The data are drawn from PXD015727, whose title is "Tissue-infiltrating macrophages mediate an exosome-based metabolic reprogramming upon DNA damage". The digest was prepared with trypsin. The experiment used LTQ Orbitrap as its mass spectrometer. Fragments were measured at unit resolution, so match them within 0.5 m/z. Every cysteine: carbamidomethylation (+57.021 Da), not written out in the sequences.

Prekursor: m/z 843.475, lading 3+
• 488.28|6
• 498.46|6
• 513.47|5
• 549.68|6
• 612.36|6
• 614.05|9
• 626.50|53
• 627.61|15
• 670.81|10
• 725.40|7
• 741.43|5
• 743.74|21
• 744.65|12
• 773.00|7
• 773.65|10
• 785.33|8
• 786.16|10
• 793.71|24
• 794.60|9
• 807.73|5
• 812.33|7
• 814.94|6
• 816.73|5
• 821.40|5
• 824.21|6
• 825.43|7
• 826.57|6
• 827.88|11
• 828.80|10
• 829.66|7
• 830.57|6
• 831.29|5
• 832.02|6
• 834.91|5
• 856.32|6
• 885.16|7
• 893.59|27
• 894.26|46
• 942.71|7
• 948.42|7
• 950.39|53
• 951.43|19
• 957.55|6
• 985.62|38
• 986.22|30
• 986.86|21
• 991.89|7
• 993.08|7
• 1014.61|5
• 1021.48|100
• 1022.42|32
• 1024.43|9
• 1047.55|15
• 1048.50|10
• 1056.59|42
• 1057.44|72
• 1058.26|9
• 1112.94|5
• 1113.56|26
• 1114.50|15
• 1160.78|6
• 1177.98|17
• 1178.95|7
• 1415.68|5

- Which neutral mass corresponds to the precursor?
  (m/z − 1.00728) × 3 = 2527.403 Da.

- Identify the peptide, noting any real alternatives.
  1) SSELAAALLSVFLERAEDLPLRK, high

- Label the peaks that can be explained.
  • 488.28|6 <b5>
• 498.46|6 <n/a>
• 513.47|5 <n/a>
• 549.68|6 <n/a>
• 612.36|6 <b7-H2O>
• 614.05|9 <y10++>
• 626.50|53 <y5>
• 627.61|15 <y5 13C>
• 670.81|10 <y11++>
• 725.40|7 <b8-H2O>
• 741.43|5 <y6>
• 743.74|21 <n/a>
• 744.65|12 <n/a>
• 773.00|7 <n/a>
• 773.65|10 <n/a>
• 785.33|8 <n/a>
• 786.16|10 <n/a>
• 793.71|24 <y13++>
• 794.60|9 <n/a>
• 807.73|5 <n/a>
• 812.33|7 <n/a>
• 814.94|6 <n/a>
• 816.73|5 <n/a>
• 821.40|5 <n/a>
• 824.21|6 <n/a>
• 825.43|7 <n/a>
• 826.57|6 <n/a>
• 827.88|11 <n/a>
• 828.80|10 <n/a>
• 829.66|7 <n/a>
• 830.57|6 <n/a>
• 831.29|5 <n/a>
• 832.02|6 <n/a>
• 834.91|5 <n/a>
• 856.32|6 <b9>
• 885.16|7 <n/a>
• 893.59|27 <y15++>
• 894.26|46 <n/a>
• 942.71|7 <n/a>
• 948.42|7 <n/a>
• 950.39|53 <y16++>
• 951.43|19 <n/a>
• 957.55|6 <n/a>
• 985.62|38 <y17++>
• 986.22|30 <n/a>
• 986.86|21 <n/a>
• 991.89|7 <n/a>
• 993.08|7 <n/a>
• 1014.61|5 <n/a>
• 1021.48|100 <y18++>
• 1022.42|32 <n/a>
• 1024.43|9 <n/a>
• 1047.55|15 <n/a>
• 1048.50|10 <n/a>
• 1056.59|42 <y19++>
• 1057.44|72 <b20++>
• 1058.26|9 <n/a>
• 1112.94|5 <n/a>
• 1113.56|26 <b21++ or y20++>
• 1114.50|15 <n/a>
• 1160.78|6 <n/a>
• 1177.98|17 <y21++>
• 1178.95|7 <n/a>
• 1415.68|5 <n/a>

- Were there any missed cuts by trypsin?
  2 found, after R15 and R22.

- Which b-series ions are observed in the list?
  b5, b9 and b20.

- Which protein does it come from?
  Extended synaptotagmin-1 (Esyt1, Q3U7R1), residues 779 to 801.